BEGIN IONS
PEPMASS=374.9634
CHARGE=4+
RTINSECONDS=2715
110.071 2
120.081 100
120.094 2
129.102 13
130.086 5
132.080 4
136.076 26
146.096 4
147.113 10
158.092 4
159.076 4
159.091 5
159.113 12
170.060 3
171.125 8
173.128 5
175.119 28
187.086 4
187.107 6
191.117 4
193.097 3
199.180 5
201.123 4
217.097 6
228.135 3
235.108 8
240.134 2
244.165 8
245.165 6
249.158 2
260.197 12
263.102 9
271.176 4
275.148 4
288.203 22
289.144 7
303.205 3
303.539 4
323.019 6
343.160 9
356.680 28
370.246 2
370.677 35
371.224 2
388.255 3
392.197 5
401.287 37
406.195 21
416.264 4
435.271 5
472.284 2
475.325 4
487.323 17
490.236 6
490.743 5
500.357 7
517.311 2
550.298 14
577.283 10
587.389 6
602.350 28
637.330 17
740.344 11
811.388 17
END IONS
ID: (+57.02)-RHPEYAVSVLLR (0.50); else RH(+57.02)PEYAVSVLLR (0.20)
Positional isomers that this scan does not fully resolve.
Precursor neutral mass: 1495.824 Da
Annotated peaks for the first candidate:
ion	m/z
y(3)	401.287
b(5)++	370.677
y(1)	175.119
Imm-Y	136.076
y(2)	288.203
b(6)++	406.195
b(6)	811.388
b(5)	740.344
b(4)	577.283
b(4)++	289.144
y(4)	500.357
b(8)-H2O++	490.236
y(5)	587.389
y(2)-NH3	271.176
y(1)-NH3	158.092
b(4)+++	193.097
y(7)-H2O++	370.246
Imm-H	110.071

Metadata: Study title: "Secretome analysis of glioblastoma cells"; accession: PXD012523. Sample: Homo sapiens. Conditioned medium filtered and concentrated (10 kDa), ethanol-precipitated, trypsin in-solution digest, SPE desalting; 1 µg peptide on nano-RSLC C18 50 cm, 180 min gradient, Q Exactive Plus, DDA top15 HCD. Experimental condition: strain: LN308 glioblastoma cell line; material: conditioned medium (secretome); medium: serum-free DMEM; extract: ethanol-precipitated proteins, tryptic digest. The proteins underwent trypsin digestion. Fragmentation mode: HCD.